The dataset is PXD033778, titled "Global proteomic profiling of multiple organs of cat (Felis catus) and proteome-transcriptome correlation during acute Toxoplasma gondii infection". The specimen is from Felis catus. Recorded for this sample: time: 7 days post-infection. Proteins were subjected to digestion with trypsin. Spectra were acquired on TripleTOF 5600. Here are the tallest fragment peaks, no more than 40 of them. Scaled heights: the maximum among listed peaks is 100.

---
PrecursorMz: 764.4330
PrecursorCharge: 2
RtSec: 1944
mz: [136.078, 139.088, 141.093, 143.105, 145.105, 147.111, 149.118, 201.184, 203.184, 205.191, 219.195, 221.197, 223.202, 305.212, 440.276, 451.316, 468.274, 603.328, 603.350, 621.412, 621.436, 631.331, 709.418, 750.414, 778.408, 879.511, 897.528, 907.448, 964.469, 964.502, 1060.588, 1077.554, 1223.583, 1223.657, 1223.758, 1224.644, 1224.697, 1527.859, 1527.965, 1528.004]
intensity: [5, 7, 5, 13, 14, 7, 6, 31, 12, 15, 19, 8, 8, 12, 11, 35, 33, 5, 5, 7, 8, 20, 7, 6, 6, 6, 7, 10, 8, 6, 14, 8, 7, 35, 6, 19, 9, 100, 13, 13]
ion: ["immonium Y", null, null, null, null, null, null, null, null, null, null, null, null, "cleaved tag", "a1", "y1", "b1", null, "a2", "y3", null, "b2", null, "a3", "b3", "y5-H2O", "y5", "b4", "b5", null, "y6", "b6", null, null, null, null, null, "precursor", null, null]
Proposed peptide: (itraq8)-YYFEGIK(itraq8) (99%)
Chemical formula: C60[13C]14H110N14[15N]2O18 | Monoisotopic mass: 1526.8594 Da | Share of listed intensity explained: 52% | Cleavages seen: 6 of 6 | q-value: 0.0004 | Neutral mass: 1526.851 Da | Stretches of unproven order: none